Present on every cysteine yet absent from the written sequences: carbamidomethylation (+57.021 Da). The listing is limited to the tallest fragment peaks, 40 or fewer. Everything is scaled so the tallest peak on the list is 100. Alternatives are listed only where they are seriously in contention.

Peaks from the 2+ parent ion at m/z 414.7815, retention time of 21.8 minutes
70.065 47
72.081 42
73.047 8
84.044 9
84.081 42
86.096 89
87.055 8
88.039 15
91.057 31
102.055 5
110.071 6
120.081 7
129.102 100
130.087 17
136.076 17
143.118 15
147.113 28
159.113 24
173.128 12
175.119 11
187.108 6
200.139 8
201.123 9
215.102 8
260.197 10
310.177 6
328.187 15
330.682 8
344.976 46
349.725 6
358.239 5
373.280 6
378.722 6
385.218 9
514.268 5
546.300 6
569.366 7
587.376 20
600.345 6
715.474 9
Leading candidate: LKEVVLK 50% / ISALALLK 10% / LVDLKLK 10%
More than one peptide fits the precursor and some of the fragments.
Matched peaks for the first candidate:
129.102: y1-H2O
86.096: Imm-L/I
72.081: Imm-V
84.081: Imm-K-NH3
147.113: y1
587.376: y5
130.087: y1-NH3
328.187: internal-EVV
260.197: y2
84.044: Imm-E-H2O
715.474: y6
569.366: b5
310.177: internal-EVV-H2O
349.725: y6-NH3(2+)
358.239: y6(2+)
102.055: Imm-E

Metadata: The sample was prepared from Homo sapiens. Conditions of this sample: material: aortic valve leaflet; extract: 4 M guanidine hydrochloride extract (core matrisome), deglycosylated. Digested with trypsin. Spectra were recorded on Q Exactive HF using HCD fragmentation.